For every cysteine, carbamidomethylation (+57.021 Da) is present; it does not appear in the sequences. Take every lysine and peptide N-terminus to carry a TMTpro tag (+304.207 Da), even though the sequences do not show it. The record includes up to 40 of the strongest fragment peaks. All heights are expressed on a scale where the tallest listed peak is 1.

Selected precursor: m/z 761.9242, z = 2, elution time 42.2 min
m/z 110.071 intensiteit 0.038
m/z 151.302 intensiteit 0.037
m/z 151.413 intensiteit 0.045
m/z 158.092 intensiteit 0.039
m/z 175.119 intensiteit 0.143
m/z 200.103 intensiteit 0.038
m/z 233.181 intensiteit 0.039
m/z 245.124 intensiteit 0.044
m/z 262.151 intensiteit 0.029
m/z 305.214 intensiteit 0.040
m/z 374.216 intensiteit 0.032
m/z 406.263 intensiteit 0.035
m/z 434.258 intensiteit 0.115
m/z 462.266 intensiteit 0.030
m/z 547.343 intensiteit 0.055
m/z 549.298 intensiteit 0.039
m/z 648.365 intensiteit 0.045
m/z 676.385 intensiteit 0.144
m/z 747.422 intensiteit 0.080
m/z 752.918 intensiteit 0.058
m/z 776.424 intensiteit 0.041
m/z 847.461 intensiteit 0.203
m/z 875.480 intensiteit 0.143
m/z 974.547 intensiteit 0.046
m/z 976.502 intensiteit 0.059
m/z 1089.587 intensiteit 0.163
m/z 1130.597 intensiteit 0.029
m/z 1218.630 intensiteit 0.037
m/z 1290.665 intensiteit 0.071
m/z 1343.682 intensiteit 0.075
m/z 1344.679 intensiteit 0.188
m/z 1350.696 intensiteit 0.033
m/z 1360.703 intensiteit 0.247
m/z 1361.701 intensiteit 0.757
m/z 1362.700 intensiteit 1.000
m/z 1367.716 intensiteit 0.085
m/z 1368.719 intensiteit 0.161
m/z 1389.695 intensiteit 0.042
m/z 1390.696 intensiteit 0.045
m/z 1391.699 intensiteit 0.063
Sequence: ELEAQVSSLSR (confident)
Chemical formula: C58[13C]7H112N16[15N]2O23 | Calculated mass: 1521.8323 Da | Intensity explained: 34% | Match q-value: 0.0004 | Species: Homo sapiens | Order not shown by the fragments: S8-L9
Ions assigned: 847.46 = y8; 1089.59 = y10; 676.39 = b3; 175.12 = y1; 875.48 = b5; 434.26 = b1; 747.42 = b4; 976.50 = y9; 752.92 = precursor-H2O²⁺; 547.34 = b2; 974.55 = b6; 648.37 = y6; 245.12 = y2-NH3; 776.42 = y7; 305.21 = cleaved tag; 549.30 = y5; 158.09 = y1-NH3; 406.26 = a1; 462.27 = y4; 1130.60 = b8-H2O; 262.15 = y2

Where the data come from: The biological source of the sample is Homo sapiens. Experimental condition: material: cells. Enzyme: trypsin. The peptide ions were fragmented by HCD.